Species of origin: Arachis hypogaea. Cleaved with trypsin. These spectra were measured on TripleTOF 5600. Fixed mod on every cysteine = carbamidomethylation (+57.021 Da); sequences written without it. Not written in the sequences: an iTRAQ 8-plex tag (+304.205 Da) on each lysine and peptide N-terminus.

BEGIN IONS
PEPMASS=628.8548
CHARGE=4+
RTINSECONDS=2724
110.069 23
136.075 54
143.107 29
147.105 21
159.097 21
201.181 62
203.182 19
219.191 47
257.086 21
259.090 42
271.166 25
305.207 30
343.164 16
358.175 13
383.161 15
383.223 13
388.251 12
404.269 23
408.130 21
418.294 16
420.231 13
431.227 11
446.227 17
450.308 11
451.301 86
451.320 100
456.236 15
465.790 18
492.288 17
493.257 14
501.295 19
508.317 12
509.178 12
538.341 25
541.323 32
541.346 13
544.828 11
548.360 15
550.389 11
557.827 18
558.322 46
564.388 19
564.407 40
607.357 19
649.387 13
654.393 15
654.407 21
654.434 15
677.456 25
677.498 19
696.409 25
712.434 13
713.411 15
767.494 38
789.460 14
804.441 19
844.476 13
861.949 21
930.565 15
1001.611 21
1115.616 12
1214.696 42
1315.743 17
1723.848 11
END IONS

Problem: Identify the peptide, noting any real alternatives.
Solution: {"VHLIYANVTYEDILLK": "99%"}

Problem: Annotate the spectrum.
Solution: immonium H at 110.07, immonium Y at 136.08, b2^2+ at 271.17, tag ion at 305.21, b1 at 404.27, y1 at 451.32, b5^2+ at 465.79, b6-H2O^2+ at 492.29, b6^2+ at 501.30, internal TYED at 509.18, b2 at 541.35, b7^2+ at 558.32, y2 at 564.41, b9-H2O^2+ at 649.39, b3 at 654.43, y3 at 677.50, b4 at 767.49, b11^2+ at 804.44, b12^2+ at 861.95, b5 at 930.57, b6 at 1001.61, b7 at 1115.62, b8 at 1214.70, b9 at 1315.74